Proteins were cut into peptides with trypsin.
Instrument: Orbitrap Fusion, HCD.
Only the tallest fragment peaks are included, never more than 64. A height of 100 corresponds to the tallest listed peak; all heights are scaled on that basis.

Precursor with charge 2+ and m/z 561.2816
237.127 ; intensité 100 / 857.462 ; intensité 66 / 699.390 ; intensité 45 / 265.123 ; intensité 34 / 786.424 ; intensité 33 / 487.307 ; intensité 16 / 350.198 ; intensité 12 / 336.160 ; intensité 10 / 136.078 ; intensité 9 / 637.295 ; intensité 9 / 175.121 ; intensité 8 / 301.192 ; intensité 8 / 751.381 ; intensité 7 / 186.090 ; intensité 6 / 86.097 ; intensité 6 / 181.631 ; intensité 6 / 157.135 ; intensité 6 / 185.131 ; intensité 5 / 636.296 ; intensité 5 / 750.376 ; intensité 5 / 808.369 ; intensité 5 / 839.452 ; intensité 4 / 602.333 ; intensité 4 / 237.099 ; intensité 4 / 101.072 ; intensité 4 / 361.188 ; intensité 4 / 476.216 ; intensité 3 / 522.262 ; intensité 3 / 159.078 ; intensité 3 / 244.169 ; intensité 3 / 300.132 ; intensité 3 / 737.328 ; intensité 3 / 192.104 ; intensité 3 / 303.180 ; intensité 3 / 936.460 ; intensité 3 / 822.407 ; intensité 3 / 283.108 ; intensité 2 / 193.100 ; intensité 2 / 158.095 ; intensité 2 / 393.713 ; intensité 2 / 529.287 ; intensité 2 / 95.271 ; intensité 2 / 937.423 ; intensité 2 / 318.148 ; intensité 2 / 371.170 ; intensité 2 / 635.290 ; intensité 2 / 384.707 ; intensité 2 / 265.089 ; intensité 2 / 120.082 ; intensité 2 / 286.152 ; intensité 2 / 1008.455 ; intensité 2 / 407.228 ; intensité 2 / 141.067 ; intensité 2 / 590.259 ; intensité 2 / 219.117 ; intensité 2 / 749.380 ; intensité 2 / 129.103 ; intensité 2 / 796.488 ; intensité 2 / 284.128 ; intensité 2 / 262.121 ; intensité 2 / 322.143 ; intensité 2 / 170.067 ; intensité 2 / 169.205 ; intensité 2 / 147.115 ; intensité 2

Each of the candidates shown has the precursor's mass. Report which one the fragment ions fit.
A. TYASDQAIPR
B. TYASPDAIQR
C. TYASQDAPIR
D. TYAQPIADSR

B
b and y ions that find a matching peak: 8 for A, 11 for B, 8 for C and 6 for D.

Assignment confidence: 99%
Fragment assignments:
- 175.121: y1+
- 303.180: y2+
- 487.307: y4+
- 602.333: y5+
- 699.390: y6+
- 350.198: y6++
- 786.424: y7+
- 393.713: y7++
- 857.462: y8+
- 265.123: b2+
- 336.160: b3+
- 158.095: y1-NH3+
- 286.152: y2-NH3+
- 384.707: y7-H2O++
- 839.452: y8-H2O+
- 318.148: b3-H2O+
- 237.127: a2+
- 141.067: internal-AS-H2O
- 157.135: internal-AI-CO
- 159.078: internal-AS
- 185.131: internal-AI
- 284.128: internal-PDA
- 322.143: internal-YAS
- 86.097: imm. L/I
- 101.072: imm. Q
- 136.078: imm. Y